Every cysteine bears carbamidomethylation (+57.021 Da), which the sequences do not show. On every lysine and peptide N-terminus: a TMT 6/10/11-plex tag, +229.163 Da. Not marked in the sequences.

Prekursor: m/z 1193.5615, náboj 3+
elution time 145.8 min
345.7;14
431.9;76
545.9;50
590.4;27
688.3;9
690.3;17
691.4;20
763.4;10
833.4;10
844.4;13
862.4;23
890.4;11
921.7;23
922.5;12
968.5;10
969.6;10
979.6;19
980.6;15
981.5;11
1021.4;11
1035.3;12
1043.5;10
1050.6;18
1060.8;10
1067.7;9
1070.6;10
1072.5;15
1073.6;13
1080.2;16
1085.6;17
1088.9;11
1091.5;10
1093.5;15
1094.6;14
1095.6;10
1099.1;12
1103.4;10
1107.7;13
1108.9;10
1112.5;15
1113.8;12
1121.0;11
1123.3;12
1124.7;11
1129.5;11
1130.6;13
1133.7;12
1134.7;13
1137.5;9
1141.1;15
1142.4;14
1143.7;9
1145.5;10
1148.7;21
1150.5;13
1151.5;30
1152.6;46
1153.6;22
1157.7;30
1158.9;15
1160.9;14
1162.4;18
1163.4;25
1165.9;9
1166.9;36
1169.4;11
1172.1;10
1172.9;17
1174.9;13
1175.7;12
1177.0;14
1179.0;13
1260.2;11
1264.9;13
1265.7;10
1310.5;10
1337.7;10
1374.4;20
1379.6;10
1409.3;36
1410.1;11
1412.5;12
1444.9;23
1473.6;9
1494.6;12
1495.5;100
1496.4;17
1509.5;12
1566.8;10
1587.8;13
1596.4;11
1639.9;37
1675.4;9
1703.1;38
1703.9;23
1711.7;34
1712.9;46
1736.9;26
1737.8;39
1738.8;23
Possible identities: {"ASSDTAAGCTPCTGGLPANIQLDIDGDRETER picked at isotope +1": "more likely than not", "ASSDTAAGCTPCTGGLPAN(deam)IQLDIDGDRETER": "less likely", "ASSDTAAGCTPCTGGLPANIQ(deam)LDIDGDRETER": "less likely"}
Identified fragments (best match): {"345.7": "y5^2", "431.9": "y7^2", "545.9": "y9^2", "590.4": "b4", "690.3": "y5", "691.4": "b5", "862.4": "y7", "921.7": "y16^2", "1035.3": "y19^2 or y29^3", "1050.6": "b9", "1085.6": "y20^2", "1130.6": "b21^2", "1151.5": "b10", "1165.9": "y21^2", "1264.9": "y23^2", "1566.8": "b14", "1736.9": "b16"}

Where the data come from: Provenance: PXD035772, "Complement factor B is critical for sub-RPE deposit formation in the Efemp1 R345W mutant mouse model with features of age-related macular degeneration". The material is from Mus musculus. The protease used was trypsin. Acquisition: CID on Orbitrap Fusion Lumos. The fragment scans are low resolution (about ±0.5 m/z).